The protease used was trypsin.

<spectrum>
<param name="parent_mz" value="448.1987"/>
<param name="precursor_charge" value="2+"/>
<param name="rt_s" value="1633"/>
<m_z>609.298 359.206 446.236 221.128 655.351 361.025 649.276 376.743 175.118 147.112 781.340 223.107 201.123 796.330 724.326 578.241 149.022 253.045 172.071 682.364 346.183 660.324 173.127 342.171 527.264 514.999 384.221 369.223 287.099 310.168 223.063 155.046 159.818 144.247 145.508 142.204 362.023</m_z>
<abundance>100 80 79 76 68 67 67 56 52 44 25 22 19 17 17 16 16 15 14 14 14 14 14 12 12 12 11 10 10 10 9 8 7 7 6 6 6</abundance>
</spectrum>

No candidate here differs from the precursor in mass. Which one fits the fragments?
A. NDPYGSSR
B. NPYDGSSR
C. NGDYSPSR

Answer: C
The counts of b and y ions that match are 2 for A, 2 for B and 8 for C.

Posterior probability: 0.99
Peak labels: b2-NH3 (155.046), b2 (172.071), y1 (175.118), b3 (287.099), y3 (359.206), y4 (446.236), y5 (609.298), y6 (724.326), y7 (781.340)